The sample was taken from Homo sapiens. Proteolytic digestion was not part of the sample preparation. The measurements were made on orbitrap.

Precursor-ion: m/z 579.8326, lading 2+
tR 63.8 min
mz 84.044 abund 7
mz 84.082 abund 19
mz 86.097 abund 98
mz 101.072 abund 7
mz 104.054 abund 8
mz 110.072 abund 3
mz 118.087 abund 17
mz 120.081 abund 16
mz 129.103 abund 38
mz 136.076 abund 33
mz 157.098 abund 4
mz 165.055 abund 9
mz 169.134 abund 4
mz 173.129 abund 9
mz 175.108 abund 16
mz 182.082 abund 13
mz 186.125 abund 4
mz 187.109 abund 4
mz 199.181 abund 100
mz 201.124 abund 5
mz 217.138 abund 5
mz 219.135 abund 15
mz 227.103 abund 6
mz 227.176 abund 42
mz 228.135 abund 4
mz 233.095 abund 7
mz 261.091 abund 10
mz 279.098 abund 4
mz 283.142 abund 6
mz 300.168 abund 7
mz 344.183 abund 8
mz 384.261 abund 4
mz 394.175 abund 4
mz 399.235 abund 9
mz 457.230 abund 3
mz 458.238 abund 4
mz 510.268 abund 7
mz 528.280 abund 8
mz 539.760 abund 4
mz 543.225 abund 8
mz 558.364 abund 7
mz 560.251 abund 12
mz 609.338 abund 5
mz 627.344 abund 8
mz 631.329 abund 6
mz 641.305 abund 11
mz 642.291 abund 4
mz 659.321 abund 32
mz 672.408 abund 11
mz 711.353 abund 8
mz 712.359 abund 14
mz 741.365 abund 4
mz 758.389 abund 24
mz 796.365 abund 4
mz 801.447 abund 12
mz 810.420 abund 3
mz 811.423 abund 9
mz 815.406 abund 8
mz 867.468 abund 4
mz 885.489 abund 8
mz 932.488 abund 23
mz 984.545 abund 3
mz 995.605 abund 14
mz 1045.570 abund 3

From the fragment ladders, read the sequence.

The precursor at m/z 579.8326 with charge 2+ has a neutral mass of 1157.651 Da.

Reading from the C-terminal end, the y series starts at water plus a proton (19.018):
y1 118.087: +99.069 = V
y2 175.108: +57.021 = G
y(n) 558.364: +383.256 = an unresolved gap
y(n) 672.408: +114.044 = N
y(n) 801.447: +129.039 = E
y(n) 932.488: +131.041 = M
y(n) 1045.570: +113.082 = L/I
Last y ion to MH+: 113.09 = L/I

b ladder (N-terminus first), start = proton (1.007):
b2 227.176: +226.169 = a gap consistent with L/I + L/I
b(n) 885.489: +658.313 = an unresolved gap
b(n) 984.545: +99.056 = V
Difference between MH+ less water and the last b ion: 156.10 = tentatively R, or G + V, order unknown

The complement of y 558.364 lies 284.19 from b 885.489: tentatively K + R, order unknown

Sequence with mass gaps: LLMEN[gap 284.19]VGV. I and L are not distinguished.

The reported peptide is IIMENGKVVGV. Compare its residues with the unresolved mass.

The gap of 284.19 is GKV, calculated 284.185.
Total: 1157.648 Da calculated, 1157.651 Da from the precursor.

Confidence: almost certain, 98%
Marked peaks: 199.181 (a2+); 86.097 (L/I immonium); 227.176 (b2+); 932.488 (y9+); 84.082 (K-NH3 immonium); 118.087 (y1+); 175.108 (y2+); 801.447 (y8+); 672.408 (y7+); 641.305 (b6-NH3+); 261.091 (internal ME); 399.235 (internal NGKV); 885.489 (b8+); 104.054 (M immonium); 300.168 (internal NGK); 558.364 (y6+); 233.095 (internal ME-CO); 84.044 (E-H2O immonium); 186.125 (internal GK); 867.468 (b8-H2O+); 458.238 (y9-NH3++); 157.098 (y2-H2O+); 384.261 (internal GKVV); 984.545 (b9+); 1045.570 (y10+)